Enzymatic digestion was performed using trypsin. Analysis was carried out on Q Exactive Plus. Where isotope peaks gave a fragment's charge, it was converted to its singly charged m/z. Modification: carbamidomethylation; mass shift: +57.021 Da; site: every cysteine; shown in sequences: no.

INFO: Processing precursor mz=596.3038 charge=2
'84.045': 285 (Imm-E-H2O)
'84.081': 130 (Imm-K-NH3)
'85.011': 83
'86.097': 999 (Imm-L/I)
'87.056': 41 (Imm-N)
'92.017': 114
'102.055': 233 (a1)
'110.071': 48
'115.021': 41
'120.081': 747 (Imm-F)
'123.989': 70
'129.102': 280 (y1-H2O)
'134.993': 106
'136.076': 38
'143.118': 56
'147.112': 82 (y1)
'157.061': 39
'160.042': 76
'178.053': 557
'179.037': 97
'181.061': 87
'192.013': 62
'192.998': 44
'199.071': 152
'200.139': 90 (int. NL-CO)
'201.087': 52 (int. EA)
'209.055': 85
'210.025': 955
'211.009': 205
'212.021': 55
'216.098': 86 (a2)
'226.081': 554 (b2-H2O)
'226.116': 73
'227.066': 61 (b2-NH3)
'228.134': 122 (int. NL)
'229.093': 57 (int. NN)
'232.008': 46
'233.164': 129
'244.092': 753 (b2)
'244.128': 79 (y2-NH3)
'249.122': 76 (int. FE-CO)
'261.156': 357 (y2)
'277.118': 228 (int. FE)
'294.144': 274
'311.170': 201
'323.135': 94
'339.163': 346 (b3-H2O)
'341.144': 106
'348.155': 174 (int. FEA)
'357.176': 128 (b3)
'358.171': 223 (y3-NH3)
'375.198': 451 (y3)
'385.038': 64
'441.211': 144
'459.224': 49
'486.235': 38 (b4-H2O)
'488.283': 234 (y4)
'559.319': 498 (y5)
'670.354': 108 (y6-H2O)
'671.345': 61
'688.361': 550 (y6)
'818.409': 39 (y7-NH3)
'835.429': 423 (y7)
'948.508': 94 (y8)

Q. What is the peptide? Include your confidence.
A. ENLFEALNNK
Conf.: confident